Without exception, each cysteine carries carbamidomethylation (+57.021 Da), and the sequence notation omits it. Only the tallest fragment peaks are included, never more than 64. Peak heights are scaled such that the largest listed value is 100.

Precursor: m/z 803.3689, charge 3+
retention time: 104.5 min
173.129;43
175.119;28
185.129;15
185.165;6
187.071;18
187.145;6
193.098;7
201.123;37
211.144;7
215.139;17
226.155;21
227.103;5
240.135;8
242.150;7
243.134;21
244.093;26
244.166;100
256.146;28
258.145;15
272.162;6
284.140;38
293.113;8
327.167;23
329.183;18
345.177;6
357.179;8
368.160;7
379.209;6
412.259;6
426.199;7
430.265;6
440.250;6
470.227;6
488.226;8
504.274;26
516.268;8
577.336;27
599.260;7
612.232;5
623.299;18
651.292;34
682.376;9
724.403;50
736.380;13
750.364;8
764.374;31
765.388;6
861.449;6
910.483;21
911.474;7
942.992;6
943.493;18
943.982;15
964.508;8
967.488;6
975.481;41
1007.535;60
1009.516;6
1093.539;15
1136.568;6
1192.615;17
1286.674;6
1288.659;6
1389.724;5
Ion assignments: 244.166 (y2 +PK), 577.336 (y5 +GYI), 724.403 (y6 +F), 910.483 (y7 +W), 1007.535 (y8 +P), 504.274 (y8++), 1136.568 (y9 +E), 187.071 (b2 +GE), 244.093 (b3 +G), 357.179 (b4 +I), 226.155 (y2-H2O), 329.183 (a4), 368.160 (internal FGY), 488.226 (internal PWFG), 651.292 (internal PWFGY), 764.374 (internal PWFGYI)
Peptide candidates:
* GEGIMSSQFDGYEPWFGYIPK	confident, 99%
PTMs: none
Elemental formula: C113H154N24O33S
Error: +0.7 ppm
Share of listed intensity explained: 43%
Bonds covered: 9 of 20
Species: Myxococcus xanthus
Neutral mass: 2407.085 Da

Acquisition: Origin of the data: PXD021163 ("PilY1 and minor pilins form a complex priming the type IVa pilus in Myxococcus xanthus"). The sample was sourced from Myxococcus xanthus DK 1622. Sample conditions: strain: DK1622 derivative. The protease here was trypsin. Instrument for these spectra: Q Exactive.